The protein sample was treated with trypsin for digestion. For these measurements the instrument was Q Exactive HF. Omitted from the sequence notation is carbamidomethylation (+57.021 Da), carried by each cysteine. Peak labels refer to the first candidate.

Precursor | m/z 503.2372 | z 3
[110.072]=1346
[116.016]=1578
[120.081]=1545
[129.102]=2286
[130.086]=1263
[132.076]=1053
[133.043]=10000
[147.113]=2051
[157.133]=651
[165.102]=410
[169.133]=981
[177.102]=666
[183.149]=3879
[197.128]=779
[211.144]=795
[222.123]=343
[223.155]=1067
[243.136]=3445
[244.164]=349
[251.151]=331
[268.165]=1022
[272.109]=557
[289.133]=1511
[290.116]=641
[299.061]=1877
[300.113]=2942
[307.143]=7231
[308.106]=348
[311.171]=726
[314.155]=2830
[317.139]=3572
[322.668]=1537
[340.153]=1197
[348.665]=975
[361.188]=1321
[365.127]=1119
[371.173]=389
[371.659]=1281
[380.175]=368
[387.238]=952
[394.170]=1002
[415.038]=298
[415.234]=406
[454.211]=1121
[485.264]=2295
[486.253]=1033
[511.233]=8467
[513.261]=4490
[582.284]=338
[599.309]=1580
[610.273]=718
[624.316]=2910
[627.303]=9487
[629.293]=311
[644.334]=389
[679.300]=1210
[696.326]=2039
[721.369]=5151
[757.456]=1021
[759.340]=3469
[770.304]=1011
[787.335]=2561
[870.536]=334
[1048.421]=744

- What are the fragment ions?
  m/z 147.113: y1 +K
m/z 307.143: y2 +C
m/z 454.211: y3 +F
m/z 511.233: y4 +G
m/z 624.316: y5 +I
m/z 721.369: y6 +P
m/z 361.188: y6^2+
m/z 317.139: b2 +CR
m/z 513.261: b4 +PV
m/z 627.303: b5 +N
m/z 314.155: b5^2+
m/z 787.335: b6 +C
m/z 394.170: b6^2+
m/z 129.102: y1-H2O
m/z 130.086: y1-NH3
m/z 289.133: y2-H2O
m/z 290.116: y2-NH3
m/z 300.113: b2-NH3
m/z 610.273: b5-NH3
m/z 770.304: b6-NH3
m/z 133.043: a1
m/z 485.264: a4
m/z 599.309: a5
m/z 759.340: a6
m/z 169.133: int. PV-CO
m/z 183.149: int. PI-CO
m/z 197.128: int. PV
m/z 211.144: int. PI
m/z 268.165: int. PIG
m/z 308.106: int. FC
m/z 311.171: int. PVN
m/z 365.127: int. GFC
m/z 371.173: int. CPI
m/z 415.234: int. PIGF
m/z 120.081: imm(F)

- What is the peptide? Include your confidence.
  {"CRPVNCPIGFCK": "secure, 99%"}